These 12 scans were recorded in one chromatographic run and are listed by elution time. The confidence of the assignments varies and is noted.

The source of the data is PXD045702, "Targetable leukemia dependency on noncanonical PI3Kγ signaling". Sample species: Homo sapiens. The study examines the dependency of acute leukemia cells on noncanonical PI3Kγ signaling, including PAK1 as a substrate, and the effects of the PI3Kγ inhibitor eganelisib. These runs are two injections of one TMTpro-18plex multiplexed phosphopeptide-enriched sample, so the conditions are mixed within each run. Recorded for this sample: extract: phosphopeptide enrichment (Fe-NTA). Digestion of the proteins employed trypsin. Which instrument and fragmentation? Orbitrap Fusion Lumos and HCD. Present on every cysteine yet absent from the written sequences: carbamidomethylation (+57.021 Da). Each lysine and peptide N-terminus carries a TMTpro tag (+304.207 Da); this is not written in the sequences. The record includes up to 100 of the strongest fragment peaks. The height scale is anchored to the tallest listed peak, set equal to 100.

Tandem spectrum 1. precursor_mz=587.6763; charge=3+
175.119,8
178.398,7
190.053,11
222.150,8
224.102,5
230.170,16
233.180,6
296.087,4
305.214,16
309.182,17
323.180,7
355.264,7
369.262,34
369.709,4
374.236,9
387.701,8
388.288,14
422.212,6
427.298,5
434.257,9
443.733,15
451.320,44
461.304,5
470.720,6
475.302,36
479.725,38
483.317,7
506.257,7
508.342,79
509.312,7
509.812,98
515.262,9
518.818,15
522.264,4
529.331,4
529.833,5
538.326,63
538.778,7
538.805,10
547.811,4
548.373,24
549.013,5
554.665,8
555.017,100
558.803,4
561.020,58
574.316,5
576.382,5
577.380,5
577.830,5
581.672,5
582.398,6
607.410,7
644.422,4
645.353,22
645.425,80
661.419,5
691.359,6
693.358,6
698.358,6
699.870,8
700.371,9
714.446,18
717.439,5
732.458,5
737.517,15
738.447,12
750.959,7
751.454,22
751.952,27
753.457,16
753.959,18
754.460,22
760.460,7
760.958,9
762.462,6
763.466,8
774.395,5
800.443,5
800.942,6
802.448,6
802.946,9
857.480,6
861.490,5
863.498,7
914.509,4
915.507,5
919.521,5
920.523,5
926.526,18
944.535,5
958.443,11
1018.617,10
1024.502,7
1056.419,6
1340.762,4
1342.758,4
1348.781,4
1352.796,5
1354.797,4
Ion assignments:
mz,ion
451.320,y1
548.373,y2
645.425,y3
1024.502,y6
737.517,b1
369.262,b1²⁺
475.302,b3²⁺
558.803,b4²⁺
714.446,y4-H3PO4
926.526,y6-H3PO4
1018.617,b4-H3PO4
509.812,b4-H3PO4²⁺
555.017,parent-H3PO4³⁺
581.672,parent-H2O³⁺
305.214,intact tag
Ranked matches:
1. KPDS(+79.97)PPK (prob. 0.99)

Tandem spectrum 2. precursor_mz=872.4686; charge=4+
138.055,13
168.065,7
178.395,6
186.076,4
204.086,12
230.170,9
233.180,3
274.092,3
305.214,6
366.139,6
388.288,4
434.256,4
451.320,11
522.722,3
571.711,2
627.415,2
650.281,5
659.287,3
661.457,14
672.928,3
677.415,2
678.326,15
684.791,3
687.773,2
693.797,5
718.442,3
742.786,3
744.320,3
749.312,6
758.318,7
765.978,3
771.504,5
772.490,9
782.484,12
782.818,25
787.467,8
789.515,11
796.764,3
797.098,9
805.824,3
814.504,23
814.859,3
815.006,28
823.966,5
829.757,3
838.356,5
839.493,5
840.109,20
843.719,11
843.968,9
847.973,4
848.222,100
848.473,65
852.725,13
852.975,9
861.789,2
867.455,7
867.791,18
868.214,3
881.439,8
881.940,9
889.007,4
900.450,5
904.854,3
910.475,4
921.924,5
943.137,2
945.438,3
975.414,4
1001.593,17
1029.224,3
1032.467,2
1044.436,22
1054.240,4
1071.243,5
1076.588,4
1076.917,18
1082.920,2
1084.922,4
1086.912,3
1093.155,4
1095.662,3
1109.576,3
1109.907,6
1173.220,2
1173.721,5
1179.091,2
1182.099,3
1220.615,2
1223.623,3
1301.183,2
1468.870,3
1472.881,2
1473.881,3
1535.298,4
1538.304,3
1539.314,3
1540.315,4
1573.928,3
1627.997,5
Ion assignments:
mz,ion
451.320,y1
661.457,y3
789.515,y4
1001.593,y6
765.978,y8²⁺
1627.997,y9
814.504,y9²⁺
1173.220,y13²⁺
782.484,y13³⁺
434.256,b1
678.326,b3
838.356,b4
975.414,b5
571.711,b6²⁺
771.504,y4-H2O
772.490,y4-NH3
1044.436,b6-H3PO4
522.722,b6-H3PO4²⁺
881.439,b10-H3PO4²⁺
847.973,parent-H3PO4⁴⁺
868.214,parent-NH3⁴⁺
627.415,internal-KPP
718.442,internal-PTSK
839.493,internal-PPKPD
305.214,intact tag
782.818,y13³⁺+i
815.006,y9²⁺+i
881.940,b10-H3PO4²⁺+i
1173.721,y13²⁺+i
Ranked matches:
1. EEDCHS(+79.97)PTSKPPKPDQPLK (prob. 0.99)

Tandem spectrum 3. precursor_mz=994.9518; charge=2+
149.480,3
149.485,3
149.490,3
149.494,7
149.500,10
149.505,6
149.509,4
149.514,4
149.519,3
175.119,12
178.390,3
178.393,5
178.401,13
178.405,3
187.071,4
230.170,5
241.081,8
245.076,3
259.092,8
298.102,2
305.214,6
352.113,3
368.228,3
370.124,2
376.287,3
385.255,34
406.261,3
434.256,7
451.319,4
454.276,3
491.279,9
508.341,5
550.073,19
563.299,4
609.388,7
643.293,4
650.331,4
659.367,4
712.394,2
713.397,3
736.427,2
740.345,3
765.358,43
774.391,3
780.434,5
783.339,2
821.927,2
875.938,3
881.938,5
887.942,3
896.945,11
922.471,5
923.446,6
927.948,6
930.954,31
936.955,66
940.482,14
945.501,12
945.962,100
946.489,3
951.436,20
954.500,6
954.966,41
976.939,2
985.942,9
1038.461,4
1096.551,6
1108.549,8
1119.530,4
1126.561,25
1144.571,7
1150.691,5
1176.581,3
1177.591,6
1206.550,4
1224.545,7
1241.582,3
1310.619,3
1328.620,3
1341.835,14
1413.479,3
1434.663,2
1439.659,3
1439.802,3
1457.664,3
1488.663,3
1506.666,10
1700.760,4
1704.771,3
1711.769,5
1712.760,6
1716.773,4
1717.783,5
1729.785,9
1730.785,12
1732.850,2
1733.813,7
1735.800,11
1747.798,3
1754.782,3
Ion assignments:
mz,ion
175.119,y1
385.255,y3
783.339,y7
1038.461,y10
1224.545,y11
434.256,b1
563.299,b2
650.331,b3
765.358,b4
951.436,b5
1119.530,b7
1206.550,b8
368.228,y3-NH3
454.276,y4-H3PO4
940.482,y10-H3PO4
1126.561,y11-H3PO4
1241.582,y12-H3PO4
1328.620,y13-H3PO4
1457.664,y14-H3PO4
1506.666,b12-H3PO4
406.261,a1
923.446,a5
945.962,parent-H3PO4²⁺
985.942,parent-H2O²⁺
305.214,intact tag
Ranked matches:
1. EESDWPASGSSS(+79.97)PLR (prob. 0.90)
2. EESDWPASGSS(+79.97)SPLR (prob. 0.05)
Same sequence; the site is what is uncertain.

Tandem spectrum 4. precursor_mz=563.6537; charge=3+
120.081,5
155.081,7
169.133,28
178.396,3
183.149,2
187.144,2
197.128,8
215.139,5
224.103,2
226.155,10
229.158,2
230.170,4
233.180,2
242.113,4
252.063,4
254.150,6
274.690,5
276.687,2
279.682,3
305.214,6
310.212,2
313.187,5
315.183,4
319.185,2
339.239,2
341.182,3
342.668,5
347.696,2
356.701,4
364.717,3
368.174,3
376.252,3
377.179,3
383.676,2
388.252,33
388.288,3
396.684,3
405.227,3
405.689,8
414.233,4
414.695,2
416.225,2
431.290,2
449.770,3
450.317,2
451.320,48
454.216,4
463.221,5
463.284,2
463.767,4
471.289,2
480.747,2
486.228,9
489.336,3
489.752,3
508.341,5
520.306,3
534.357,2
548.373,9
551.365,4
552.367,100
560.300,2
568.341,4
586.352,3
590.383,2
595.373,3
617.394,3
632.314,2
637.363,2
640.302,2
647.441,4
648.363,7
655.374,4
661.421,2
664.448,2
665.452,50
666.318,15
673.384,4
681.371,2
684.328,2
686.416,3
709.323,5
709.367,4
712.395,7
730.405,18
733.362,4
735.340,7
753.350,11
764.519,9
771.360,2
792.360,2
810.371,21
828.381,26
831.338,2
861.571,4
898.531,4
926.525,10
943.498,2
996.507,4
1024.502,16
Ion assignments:
mz,ion
451.320,y1
552.367,y2
276.687,y2²⁺
665.452,y3
764.519,y4
861.571,y5
431.290,y5²⁺
486.228,b1
684.328,b3
771.360,b4
828.381,b5
1024.502,b7
534.357,y2-H2O
647.441,y3-H2O
586.352,b3-H3PO4
666.318,b3-H2O
673.384,b4-H3PO4
753.350,b4-H2O
730.405,b5-H3PO4
810.371,b5-H2O
926.525,b7-H3PO4
996.507,a7
155.081,internal-GP
169.133,internal-PV-CO
187.144,internal-IT-CO
197.128,internal-PV
215.139,internal-IT
224.103,internal-SGP-H2O
242.113,internal-SGP
254.150,internal-GPV
310.212,internal-PVI
341.182,internal-SGPV
305.214,intact tag
Ranked matches:
1. T(+79.97)PTSGPVITK (prob. 0.99)

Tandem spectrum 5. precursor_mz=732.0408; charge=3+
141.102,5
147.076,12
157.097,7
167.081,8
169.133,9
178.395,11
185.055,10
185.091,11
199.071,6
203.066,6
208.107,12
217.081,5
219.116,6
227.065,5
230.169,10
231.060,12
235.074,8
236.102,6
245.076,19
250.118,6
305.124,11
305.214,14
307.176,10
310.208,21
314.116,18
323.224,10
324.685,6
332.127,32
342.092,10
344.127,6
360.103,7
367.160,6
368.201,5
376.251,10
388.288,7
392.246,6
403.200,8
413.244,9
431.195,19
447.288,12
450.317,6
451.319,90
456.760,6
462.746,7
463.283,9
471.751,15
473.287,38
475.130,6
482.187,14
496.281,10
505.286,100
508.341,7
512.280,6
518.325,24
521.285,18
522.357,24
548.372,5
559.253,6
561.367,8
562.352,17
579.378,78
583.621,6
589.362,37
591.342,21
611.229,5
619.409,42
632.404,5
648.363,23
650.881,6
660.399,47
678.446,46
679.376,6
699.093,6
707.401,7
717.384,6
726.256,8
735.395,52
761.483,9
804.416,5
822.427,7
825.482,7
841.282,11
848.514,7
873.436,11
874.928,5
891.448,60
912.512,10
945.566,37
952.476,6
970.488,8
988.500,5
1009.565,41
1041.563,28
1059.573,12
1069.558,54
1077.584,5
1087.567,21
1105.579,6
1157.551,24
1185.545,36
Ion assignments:
mz,ion
451.319,y1
579.378,y2
678.446,y3
825.482,y4
413.244,y4²⁺
912.512,y5
456.760,y5²⁺
1009.565,y6
505.286,y6²⁺
392.246,b1
463.283,b2
591.342,b3
648.363,b4
735.395,b5
822.427,b6
1185.545,b9
561.367,y2-H2O
562.352,y2-NH3
761.483,y4-CH4SO
848.514,y5-CH4SO
945.566,y6-CH4SO
473.287,y6-CH4SO²⁺
496.281,y6-H2O²⁺
717.384,b5-H2O
804.416,b6-H2O
891.448,b7-H3PO4
988.500,b8-H3PO4
1087.567,b9-H3PO4
707.401,a5
1157.551,a9
157.097,internal-PS-CO
167.081,internal-PS-H2O
185.091,internal-PS
235.074,internal-SM(+15.99)
314.116,internal-PSM(+15.99)-H2O
332.127,internal-PSM(+15.99)
431.195,internal-VPSM(+15.99)
559.253,internal-PSM(+15.99)VQ
305.214,intact tag
Ranked matches:
1. SAQGSSS(+79.97)PVPSM(+15.99)VQK (prob. 0.98)

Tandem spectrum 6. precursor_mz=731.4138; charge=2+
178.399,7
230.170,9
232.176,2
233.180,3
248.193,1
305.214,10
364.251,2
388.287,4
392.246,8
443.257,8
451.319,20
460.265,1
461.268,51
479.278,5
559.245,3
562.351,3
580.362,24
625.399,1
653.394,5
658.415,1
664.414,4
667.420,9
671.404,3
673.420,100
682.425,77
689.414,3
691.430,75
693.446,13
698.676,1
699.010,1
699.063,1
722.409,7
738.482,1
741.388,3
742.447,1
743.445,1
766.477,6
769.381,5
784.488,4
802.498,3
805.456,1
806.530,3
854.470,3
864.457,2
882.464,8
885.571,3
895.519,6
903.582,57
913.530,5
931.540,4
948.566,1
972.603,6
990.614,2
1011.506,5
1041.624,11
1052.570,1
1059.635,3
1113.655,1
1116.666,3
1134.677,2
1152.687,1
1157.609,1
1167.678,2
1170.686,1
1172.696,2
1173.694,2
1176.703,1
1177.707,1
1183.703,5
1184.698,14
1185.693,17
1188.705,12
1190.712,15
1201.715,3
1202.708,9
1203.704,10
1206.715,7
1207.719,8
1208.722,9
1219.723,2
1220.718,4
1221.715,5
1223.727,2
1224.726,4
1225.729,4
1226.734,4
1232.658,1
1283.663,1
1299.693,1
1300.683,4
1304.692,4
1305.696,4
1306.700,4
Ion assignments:
mz,ion
451.319,y1
580.362,y2
693.446,y3
806.530,y4
903.582,y5
392.246,b1
559.245,b2
769.381,b4
882.464,b5
1011.506,b6
562.351,y2-H2O
885.571,y5-H2O
972.603,y6-H3PO4
1052.570,y6-H2O
461.268,b2-H3PO4
671.404,b4-H3PO4
784.488,b5-H3PO4
864.457,b5-H2O
913.530,b6-H3PO4
364.251,a1
741.388,a4
854.470,a5
682.425,parent-H3PO4²⁺
722.409,parent-H2O²⁺
305.214,intact tag
Ranked matches:
1. SS(+79.97)PLIEK (prob. 0.99)

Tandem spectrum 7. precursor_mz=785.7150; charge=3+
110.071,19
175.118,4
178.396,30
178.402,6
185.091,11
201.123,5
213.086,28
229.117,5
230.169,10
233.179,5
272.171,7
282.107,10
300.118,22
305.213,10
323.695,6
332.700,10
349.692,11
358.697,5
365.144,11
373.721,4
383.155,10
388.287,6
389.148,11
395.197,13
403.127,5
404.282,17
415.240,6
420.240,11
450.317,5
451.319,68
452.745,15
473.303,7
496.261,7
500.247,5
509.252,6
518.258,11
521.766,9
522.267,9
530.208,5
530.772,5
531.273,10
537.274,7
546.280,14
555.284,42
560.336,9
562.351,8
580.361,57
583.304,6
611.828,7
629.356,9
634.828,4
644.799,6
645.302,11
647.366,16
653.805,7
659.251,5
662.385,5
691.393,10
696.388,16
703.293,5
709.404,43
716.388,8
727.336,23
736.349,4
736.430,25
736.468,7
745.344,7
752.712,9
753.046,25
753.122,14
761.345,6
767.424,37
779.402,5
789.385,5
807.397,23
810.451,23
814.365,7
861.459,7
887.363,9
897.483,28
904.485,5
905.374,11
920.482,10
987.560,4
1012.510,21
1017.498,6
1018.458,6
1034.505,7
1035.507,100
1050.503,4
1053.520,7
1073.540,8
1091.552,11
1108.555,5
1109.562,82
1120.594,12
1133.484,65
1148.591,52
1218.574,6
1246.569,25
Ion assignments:
mz,ion
451.319,y1
580.361,y2
709.404,y3
810.451,y4
897.483,y5
1012.510,y6
1109.562,y7
555.284,y7²⁺
611.828,y8²⁺
404.282,b1
745.344,b4
905.374,b5
1018.458,b6
1133.484,b7
1246.569,b8
562.351,y2-H2O
691.393,y3-H2O
1091.552,y7-H2O
546.280,y7-H2O²⁺
473.303,b2-H3PO4
560.336,b3-H3PO4
647.366,b4-H3PO4
727.336,b4-H2O
807.397,b5-H3PO4
887.363,b5-H2O
920.482,b6-H3PO4
1035.507,b7-H3PO4
1148.591,b8-H3PO4
1218.574,a8
185.091,internal-PD-CO
201.123,internal-LD-CO
213.086,internal-PD
229.117,internal-LD
282.107,internal-PDS-H2O
300.118,internal-PDS
389.148,internal-CLD
530.208,internal-PDSTE
659.251,internal-PDSTEE
305.213,intact tag
Ranked matches:
1. VS(+79.97)SSCLDLPDSTEEK (prob. 0.80)
2. VSS(+79.97)SCLDLPDSTEEK (prob. 0.15)
Same sequence; the site is what is uncertain.

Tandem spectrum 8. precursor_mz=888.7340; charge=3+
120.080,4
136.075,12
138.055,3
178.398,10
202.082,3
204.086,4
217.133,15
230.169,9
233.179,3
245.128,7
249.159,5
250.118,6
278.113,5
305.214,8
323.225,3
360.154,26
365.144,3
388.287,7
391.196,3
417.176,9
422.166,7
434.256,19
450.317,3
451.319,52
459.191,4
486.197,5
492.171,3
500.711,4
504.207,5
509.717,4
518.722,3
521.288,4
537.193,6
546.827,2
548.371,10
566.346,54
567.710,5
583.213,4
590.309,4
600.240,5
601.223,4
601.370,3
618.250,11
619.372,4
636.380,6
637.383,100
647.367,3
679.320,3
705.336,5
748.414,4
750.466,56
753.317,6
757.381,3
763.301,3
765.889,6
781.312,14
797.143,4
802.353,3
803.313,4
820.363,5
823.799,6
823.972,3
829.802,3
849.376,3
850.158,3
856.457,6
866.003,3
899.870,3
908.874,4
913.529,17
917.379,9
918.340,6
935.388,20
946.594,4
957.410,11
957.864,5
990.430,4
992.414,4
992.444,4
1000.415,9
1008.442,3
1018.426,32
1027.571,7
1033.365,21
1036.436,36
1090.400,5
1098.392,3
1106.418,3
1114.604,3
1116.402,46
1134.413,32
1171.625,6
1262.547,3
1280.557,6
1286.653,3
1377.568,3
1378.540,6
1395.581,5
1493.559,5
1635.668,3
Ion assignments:
mz,ion
451.319,y1
566.346,y2
637.383,y3
750.466,y4
913.529,y5
1027.571,y6
1114.604,y7
1171.625,y8
1286.653,y9
765.889,y11²⁺
434.256,b1
521.288,b2
803.313,b4
918.340,b5
1033.365,b6
1134.413,b7
1378.540,b9
1493.559,b10
619.372,y3-H2O
757.381,y11-NH3²⁺
590.309,b3-H3PO4
705.336,b4-H3PO4
820.363,b5-H3PO4
935.388,b6-H3PO4
1036.436,b7-H3PO4
1116.402,b7-H2O
1280.557,b9-H3PO4
1395.581,b10-H3PO4
1106.418,a7
202.082,internal-SN
217.133,internal-PF-CO
245.128,internal-PF
250.118,internal-NY-CO
278.113,internal-NY
360.154,internal-PFD
365.144,internal-SNY
391.196,internal-NYL
417.176,internal-PFDG
422.166,internal-GSNY
504.207,internal-PFDGS
618.250,internal-PFDGSN
120.080,immonium F
136.075,immonium Y
305.214,intact tag
Ranked matches:
1. ESS(+79.97)DDDTPFDGSNYLADK (prob. 0.95)

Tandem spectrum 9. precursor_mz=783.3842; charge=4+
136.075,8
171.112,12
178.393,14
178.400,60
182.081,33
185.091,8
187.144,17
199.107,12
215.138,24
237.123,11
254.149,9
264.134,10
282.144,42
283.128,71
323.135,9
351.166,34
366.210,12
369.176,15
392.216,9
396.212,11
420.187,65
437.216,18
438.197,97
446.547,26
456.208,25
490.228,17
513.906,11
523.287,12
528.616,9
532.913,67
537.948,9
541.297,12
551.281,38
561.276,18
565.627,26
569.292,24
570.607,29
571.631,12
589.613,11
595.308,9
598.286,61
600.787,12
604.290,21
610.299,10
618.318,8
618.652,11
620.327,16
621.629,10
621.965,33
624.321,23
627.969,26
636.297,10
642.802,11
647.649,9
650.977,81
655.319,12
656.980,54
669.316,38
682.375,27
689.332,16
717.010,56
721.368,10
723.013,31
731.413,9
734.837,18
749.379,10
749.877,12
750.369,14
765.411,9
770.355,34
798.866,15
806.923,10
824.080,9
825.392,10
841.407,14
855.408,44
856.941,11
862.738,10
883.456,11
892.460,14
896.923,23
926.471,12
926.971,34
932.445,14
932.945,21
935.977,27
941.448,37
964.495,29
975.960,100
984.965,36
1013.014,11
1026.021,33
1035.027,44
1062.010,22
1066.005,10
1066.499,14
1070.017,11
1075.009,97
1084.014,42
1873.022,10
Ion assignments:
mz,ion
182.081,y1
283.128,y2
396.212,y3
964.495,y9
600.787,b8²⁺
669.316,b9²⁺
446.547,b9³⁺
734.837,b10²⁺
490.228,b10³⁺
770.355,b11²⁺
513.906,b11³⁺
798.866,b12²⁺
532.913,b12³⁺
855.408,b13²⁺
570.607,b13³⁺
604.290,b14³⁺
941.448,b15²⁺
627.969,b15³⁺
984.965,b16²⁺
656.980,b16³⁺
689.332,b17³⁺
1084.014,b18²⁺
723.013,b18³⁺
731.413,b4-H3PO4
366.210,b4-H3PO4²⁺
620.327,b9-H3PO4²⁺
721.368,b11-H3PO4²⁺
749.877,b12-H3PO4²⁺
856.941,b14-H3PO4²⁺
896.923,b14-H2O²⁺
892.460,b15-H3PO4²⁺
932.445,b15-H2O²⁺
932.945,b15-NH3²⁺
935.977,b16-H3PO4²⁺
975.960,b16-H2O²⁺
1035.027,b18-H3PO4²⁺
1075.009,b18-H2O²⁺
171.112,internal-GL
185.091,internal-SP
187.144,internal-LT-CO
199.107,internal-PT
215.138,internal-LT
264.134,internal-PPS-H2O
282.144,internal-PPS
369.176,internal-PPSS
456.208,internal-PPSSS
569.292,internal-PPSSSI
136.075,immonium Y
Ranked matches:
1. RSNS(+79.97)SGNLHMAGLTASPTPPSSSIITY (prob. 0.60)
2. RS(+79.97)NSSGNLHMAGLTASPTPPSSSIITY (prob. 0.25)
3. RSNSS(+79.97)GNLHMAGLTASPTPPSSSIITY (prob. 0.10)
Same sequence; the site is what is uncertain.

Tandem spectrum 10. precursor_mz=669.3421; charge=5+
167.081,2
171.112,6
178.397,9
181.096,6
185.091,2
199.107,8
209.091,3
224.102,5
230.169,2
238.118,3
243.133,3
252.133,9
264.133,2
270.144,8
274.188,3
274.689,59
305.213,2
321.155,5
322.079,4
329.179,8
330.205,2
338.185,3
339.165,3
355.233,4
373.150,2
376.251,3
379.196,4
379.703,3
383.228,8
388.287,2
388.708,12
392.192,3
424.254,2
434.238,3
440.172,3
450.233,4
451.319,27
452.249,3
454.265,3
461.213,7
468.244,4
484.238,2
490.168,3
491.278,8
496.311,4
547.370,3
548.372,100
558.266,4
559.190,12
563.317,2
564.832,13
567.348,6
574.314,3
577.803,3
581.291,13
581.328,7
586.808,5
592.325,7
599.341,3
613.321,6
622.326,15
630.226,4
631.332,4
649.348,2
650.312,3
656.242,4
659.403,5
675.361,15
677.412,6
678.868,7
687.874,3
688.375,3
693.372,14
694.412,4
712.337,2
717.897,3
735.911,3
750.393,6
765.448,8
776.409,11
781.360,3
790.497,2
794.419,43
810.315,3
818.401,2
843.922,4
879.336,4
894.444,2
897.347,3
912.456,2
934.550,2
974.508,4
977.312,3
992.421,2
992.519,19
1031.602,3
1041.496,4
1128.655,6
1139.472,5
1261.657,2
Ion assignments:
mz,ion
451.319,y1
548.372,y2
274.689,y2²⁺
677.412,y3
790.497,y4
934.550,y6
1031.602,y7
1128.655,y8
564.832,y8²⁺
376.251,b1
491.278,b2
592.325,b3
693.372,b4
794.419,b5
992.519,b7
1261.657,b10
659.403,y3-H2O
330.205,y3-H2O²⁺
599.341,y9-H3PO4²⁺
843.922,y14-H3PO4²⁺
574.314,b3-H2O
675.361,b4-H2O
776.409,b5-H2O
974.508,b7-H2O
171.112,internal-TP-CO
181.096,internal-TP-H2O
199.107,internal-TP
243.133,internal-LE
252.133,internal-PPG
270.144,internal-PTA
322.079,internal-PGS(+79.97)
339.165,internal-PPGS
383.228,internal-PTAI
452.249,internal-PPGSL
468.244,internal-PTPTA
484.238,internal-PGSLE
490.168,internal-PGS(+79.97)PA
496.311,internal-PTAIL
567.348,internal-PTAILA
581.291,internal-PPGSLE
581.328,internal-PTPTAI
305.213,intact tag
Ranked matches:
1. ADTTTPTPTAILAPGS(+79.97)PAS(+79.97)PPGSLEPK (prob. 0.95)

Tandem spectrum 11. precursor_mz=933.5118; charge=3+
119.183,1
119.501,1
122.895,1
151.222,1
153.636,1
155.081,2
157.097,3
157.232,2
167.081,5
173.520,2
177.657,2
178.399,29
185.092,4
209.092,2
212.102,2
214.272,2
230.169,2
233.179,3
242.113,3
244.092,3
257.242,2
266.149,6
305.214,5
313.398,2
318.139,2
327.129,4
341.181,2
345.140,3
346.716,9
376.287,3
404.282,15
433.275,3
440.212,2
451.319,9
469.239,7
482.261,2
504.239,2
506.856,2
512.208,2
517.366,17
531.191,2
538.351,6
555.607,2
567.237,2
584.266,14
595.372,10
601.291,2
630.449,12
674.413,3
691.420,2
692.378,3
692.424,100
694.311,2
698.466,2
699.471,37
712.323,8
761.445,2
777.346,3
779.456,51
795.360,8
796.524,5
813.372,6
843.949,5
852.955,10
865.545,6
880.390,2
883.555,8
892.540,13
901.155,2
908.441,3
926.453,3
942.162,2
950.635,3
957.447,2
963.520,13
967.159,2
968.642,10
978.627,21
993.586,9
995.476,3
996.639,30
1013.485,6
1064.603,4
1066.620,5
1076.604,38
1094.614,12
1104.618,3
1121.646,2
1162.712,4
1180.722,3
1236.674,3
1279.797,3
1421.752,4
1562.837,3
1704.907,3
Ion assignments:
mz,ion
451.319,y1
538.351,y2
595.372,y3
692.424,y4
346.716,y4²⁺
779.456,y5
892.540,y6
993.586,y7
1121.646,y8
1236.674,y9
1421.752,y11
1704.907,y14
852.955,y14²⁺
404.282,b1
517.366,b2
630.449,b3
1094.614,b7
1562.837,b12
674.413,y4-H2O
761.445,y5-H2O
1104.618,y8-NH3
843.949,y14-H2O²⁺
699.471,b4-H3PO4
796.524,b5-H3PO4
883.555,b6-H3PO4
963.520,b6-H2O
996.639,b7-H3PO4
1076.604,b7-H2O
1180.722,b9-H3PO4
1279.797,b10-H3PO4
376.287,a1
1066.620,a7
155.081,internal-PG
157.097,internal-VG
167.081,internal-PS-H2O
185.092,internal-PS
242.113,internal-SPG
244.092,internal-QD
327.129,internal-DQT-H2O
341.181,internal-PSVG
345.140,internal-DQT
469.239,internal-PSVGQ
482.261,internal-PSIPS
584.266,internal-PSVGQD
305.214,intact tag
Ranked matches:
1. VLLS(+79.97)PSIPSVGQDQTLSPGSK (prob. 0.99)

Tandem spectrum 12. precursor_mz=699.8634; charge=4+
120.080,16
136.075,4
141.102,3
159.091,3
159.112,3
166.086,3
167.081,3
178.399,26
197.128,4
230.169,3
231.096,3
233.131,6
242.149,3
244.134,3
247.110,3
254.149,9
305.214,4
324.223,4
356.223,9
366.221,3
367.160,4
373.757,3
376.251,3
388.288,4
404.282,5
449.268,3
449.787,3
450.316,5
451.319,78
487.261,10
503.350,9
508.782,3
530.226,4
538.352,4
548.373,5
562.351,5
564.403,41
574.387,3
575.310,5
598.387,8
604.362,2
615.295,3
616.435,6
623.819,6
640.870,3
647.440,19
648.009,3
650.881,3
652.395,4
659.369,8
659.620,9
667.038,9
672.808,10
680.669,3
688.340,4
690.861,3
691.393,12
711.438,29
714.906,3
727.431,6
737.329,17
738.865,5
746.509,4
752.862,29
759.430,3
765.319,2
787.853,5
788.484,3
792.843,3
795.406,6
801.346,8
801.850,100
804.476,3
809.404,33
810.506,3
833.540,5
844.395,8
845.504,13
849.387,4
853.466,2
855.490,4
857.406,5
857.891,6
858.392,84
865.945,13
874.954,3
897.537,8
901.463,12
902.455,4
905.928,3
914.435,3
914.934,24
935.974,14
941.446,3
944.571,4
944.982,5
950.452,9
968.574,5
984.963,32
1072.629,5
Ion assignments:
mz,ion
451.319,y1
564.403,y2
711.438,y3
356.223,y3²⁺
810.506,y4
897.537,y5
449.268,y5²⁺
968.574,y6
615.295,b8²⁺
672.808,b9²⁺
737.329,b10²⁺
801.850,b11²⁺
858.392,b12²⁺
914.934,b13²⁺
950.452,b14²⁺
647.440,y3-CH4SO
324.223,y3-CH4SO²⁺
746.509,y4-CH4SO
833.540,y5-CH4SO
575.310,b3-H3PO4
623.819,b9-H3PO4²⁺
688.340,b10-H3PO4²⁺
752.862,b11-H3PO4²⁺
792.843,b11-H2O²⁺
809.404,b12-H3PO4²⁺
849.387,b12-H2O²⁺
865.945,b13-H3PO4²⁺
905.928,b13-H2O²⁺
901.463,b14-H3PO4²⁺
941.446,b14-H2O²⁺
944.982,b15-H3PO4²⁺
984.963,b15-H2O²⁺
247.110,internal-VM(+15.99)
305.214,intact tag
Ranked matches:
1. S(+79.97)NSGRELTDEEILASVM(+15.99)IK (prob. 0.60)
2. SNS(+79.97)GRELTDEEILASVM(+15.99)IK (prob. 0.30)
3. SNSGRELT(+79.97)DEEILASVM(+15.99)IK (prob. 0.10)
Same sequence; the site is what is uncertain.